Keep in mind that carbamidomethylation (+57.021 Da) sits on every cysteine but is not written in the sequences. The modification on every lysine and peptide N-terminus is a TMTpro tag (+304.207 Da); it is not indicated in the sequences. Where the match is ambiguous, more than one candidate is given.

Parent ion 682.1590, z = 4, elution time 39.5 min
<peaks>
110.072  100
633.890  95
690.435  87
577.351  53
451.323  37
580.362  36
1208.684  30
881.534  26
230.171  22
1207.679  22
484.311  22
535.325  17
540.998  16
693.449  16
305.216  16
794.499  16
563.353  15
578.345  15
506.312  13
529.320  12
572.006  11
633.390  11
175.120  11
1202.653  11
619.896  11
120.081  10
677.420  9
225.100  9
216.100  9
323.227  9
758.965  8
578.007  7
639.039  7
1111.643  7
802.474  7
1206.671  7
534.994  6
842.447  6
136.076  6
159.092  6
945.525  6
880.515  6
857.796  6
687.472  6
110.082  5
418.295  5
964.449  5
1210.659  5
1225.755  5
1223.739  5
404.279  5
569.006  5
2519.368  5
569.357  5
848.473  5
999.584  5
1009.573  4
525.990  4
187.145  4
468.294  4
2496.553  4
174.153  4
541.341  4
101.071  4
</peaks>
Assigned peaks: {"immonium Q": 101.07, "immonium H": 110.07, "immonium W": 159.09, "internal-SQ": 216.10, "internal-HS": 225.10, "whole tag": 305.22, "y_1": 451.32, "b_3^2+": 484.31, "b_7^3+": 506.31, "b_8^3+": 535.33, "b_4^2+": 577.35, "b_9^3+": 578.01, "b_9^3+ isotope": 578.35, "y_2": 580.36, "b_5^2+": 633.89, "b_6^2+": 690.44, "y_3": 693.45, "b_7^2+": 758.97, "y_4": 794.50, "b_8^2+": 802.47, "y_5": 881.53}
Possible peptides:
1. KETWILHSQISTIEK [99%]
Elemental formula: C106[13C]21H208N24[15N]6O34
Monoisotopic mass: 2724.5996 Da
Error: +2.7 ppm
Protein: Phosphatidylinositol-3-phosphate phosphatase MTMR7 (Mtmr7, Q9Z2C9)
Measured neutral mass: 2724.607 Da

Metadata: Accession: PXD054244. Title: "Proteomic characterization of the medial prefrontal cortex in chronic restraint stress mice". Sample source (organism): Mus musculus. Conditions of this sample: material: medial prefrontal cortex. The protease here was trypsin. Acquisition was done on Orbitrap Fusion Lumos.